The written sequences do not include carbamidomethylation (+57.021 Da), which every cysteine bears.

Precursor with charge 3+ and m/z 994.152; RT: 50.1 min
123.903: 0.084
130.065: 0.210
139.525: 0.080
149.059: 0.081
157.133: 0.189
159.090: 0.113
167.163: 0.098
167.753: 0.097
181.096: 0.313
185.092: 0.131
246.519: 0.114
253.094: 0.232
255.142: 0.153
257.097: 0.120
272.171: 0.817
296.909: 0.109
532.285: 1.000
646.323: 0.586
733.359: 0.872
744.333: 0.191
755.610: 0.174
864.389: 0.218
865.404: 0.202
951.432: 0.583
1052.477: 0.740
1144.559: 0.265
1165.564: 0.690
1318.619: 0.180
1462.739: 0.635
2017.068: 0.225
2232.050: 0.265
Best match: AITTSQDLQWM[Oxidation]VQPTVITSMSNPYPR, high
Mods: oxidation on M11 | Molecular formula: C130H206N34O42S2 | Monoisotopic mass: 2979.4470 Da | Cleavages seen: 9 of 25 | Protein match: Fos-related antigen 2 (FOSL2, P15408) | Taxon: Homo sapiens | Measured neutral mass: 2979.434 Da | Residues the ladder does not order: A1-W10, M11-Q13, P14-V16, S19-M20, P23-Y24, P25-R26
Assignments:
123.903: 0.084 (unassigned)
130.065: 0.210 (unassigned)
139.525: 0.080 (unassigned)
149.059: 0.081 (unassigned)
157.133: 0.189 (a2+)
159.090: 0.113 (W immonium)
167.163: 0.098 (unassigned)
167.753: 0.097 (unassigned)
181.096: 0.313 (unassigned)
185.092: 0.131 (unassigned)
246.519: 0.114 (unassigned)
253.094: 0.232 (unassigned)
255.142: 0.153 (y2-NH3+)
257.097: 0.120 (unassigned)
272.171: 0.817 (y2+)
296.909: 0.109 (unassigned)
532.285: 1.000 (y4+)
646.323: 0.586 (y5+)
733.359: 0.872 (y6+)
744.333: 0.191 (unassigned)
755.610: 0.174 (unassigned)
864.389: 0.218 (unassigned)
865.404: 0.202 (unassigned)
951.432: 0.583 (y8+)
1052.477: 0.740 (y9+)
1144.559: 0.265 (b10+)
1165.564: 0.690 (y10+)
1318.619: 0.180 (unassigned)
1462.739: 0.635 (y13+)
2017.068: 0.225 (unassigned)
2232.050: 0.265 (unassigned)

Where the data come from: The biological source of the sample is Homo sapiens. The method of fragmentation was HCD.